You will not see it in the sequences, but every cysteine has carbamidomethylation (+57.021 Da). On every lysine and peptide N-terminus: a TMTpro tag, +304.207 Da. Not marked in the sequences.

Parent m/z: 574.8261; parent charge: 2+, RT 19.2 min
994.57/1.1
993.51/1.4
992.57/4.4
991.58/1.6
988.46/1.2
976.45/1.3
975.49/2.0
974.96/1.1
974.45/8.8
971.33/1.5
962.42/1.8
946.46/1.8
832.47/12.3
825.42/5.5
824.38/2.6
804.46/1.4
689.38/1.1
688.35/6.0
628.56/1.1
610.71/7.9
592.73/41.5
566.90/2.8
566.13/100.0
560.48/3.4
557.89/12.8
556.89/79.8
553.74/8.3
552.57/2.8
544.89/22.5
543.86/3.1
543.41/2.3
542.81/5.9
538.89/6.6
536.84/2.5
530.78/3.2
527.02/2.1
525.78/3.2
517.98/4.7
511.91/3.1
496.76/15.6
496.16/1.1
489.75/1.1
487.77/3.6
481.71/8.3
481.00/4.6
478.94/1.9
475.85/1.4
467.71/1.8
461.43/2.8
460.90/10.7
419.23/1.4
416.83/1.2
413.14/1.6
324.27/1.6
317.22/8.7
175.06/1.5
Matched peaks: 317.22 is y3 +AAR, 688.35 is y7, 461.43 is b1 +R, 832.47 is b5, 974.45 is b7 +AA, 566.13 is precursor-H2O++, 689.38 is y7 iso1
Proposed sequence: RGGQEAAR
Confidence in the match: more likely than not
Measured neutral mass: 1147.638 Da

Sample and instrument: Material from Streptomyces formicae was analysed. Conditions of this sample: material: whole-cell biomass; medium: SFM agar; time: 5 days growth. The digesting enzyme was trypsin. Spectra were recorded on Orbitrap Eclipse using CID fragmentation. Fragment m/z values are accurate only to about 0.5.